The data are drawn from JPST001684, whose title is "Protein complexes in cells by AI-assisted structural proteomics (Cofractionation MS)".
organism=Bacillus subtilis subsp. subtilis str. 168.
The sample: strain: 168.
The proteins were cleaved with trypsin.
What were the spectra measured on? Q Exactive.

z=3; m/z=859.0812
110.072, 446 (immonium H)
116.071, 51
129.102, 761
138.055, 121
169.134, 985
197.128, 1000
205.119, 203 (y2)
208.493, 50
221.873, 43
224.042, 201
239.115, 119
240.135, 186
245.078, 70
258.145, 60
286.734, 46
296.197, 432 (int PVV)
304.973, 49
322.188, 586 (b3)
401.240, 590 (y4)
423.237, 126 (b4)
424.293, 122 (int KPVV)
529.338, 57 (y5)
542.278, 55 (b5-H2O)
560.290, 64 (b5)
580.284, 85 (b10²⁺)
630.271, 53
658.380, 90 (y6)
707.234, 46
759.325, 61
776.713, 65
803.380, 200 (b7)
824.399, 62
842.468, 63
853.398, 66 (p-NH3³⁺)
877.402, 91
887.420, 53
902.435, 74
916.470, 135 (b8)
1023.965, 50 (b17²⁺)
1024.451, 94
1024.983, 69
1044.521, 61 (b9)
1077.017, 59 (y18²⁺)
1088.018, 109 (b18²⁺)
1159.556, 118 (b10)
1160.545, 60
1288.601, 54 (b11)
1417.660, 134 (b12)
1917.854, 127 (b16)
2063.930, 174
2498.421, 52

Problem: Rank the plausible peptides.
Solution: IAHTHQDLQDEEKEQDEKPVVS (prob. 99%)

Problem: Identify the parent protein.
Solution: Uncharacterized protein YpjQ (ypjQ, P54173), residues 156 to 177.

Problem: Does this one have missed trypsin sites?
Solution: 1 missed, following K13.